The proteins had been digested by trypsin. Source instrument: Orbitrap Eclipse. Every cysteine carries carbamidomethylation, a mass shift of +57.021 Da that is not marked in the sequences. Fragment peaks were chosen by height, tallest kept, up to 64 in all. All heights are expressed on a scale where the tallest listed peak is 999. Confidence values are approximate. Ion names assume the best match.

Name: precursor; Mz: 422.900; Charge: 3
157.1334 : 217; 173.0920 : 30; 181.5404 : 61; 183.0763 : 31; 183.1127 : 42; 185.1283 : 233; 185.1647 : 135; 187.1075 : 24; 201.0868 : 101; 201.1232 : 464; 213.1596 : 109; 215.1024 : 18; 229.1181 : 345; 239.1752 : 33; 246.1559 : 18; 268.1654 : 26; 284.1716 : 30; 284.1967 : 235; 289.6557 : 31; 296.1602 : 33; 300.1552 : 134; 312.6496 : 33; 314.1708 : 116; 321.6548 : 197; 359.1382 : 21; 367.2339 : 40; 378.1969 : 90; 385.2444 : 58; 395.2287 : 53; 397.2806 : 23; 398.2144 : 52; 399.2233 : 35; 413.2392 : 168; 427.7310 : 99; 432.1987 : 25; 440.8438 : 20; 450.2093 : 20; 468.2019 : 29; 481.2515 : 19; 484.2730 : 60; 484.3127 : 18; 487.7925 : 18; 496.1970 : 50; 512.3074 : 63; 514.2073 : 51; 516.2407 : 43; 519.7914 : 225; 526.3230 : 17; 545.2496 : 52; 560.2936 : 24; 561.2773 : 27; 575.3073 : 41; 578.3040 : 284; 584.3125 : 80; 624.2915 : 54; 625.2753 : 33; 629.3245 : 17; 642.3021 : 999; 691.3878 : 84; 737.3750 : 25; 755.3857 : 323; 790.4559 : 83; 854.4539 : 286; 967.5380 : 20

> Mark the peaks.
284.1716 -> y2, 398.2144 -> y3, 545.2496 -> y4, 642.3021 -> y5, 321.6548 -> y5++, 755.3857 -> y6, 378.1969 -> y6++, 854.4539 -> y7, 427.7310 -> y7++, 967.5380 -> y8, 484.2730 -> y8++, 519.7914 -> y9++, 584.3125 -> y10++, 229.1181 -> b2, 300.1552 -> b3, 413.2392 -> b4, 512.3074 -> b5, 481.2515 -> y4-CH4SO, 578.3040 -> y5-CH4SO, 625.2753 -> y5-NH3, 289.6557 -> y5-CH4SO++, 691.3878 -> y6-CH4SO, 790.4559 -> y7-CH4SO, 487.7925 -> y9-CH4SO++, 575.3073 -> y10-H2O++, 395.2287 -> b4-H2O, 201.1232 -> a2, 385.2444 -> a4, 484.3127 -> a5, 157.1334 -> int(AI-CO), 173.0920 -> int(EA-CO), 183.0763 -> int(EA-H2O), 185.1283 -> int(AI), 185.1647 -> int(IV-CO), 201.0868 -> int(EA), 213.1596 -> int(IV), 284.1967 -> int(AIV), 296.1602 -> int(EAI-H2O), 314.1708 -> int(EAI), 359.1382 -> int(PM(ox)N), 397.2806 -> int(AIVL), 496.1970 -> int(PM(ox)NH)

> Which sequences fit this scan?
VEAIVLPM(ox)NHK
Confidence: 0.99

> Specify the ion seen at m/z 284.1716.
m/z 284.1716: y2, the last 2 residues (HK), charge 1+.

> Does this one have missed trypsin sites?
The peptide contains none.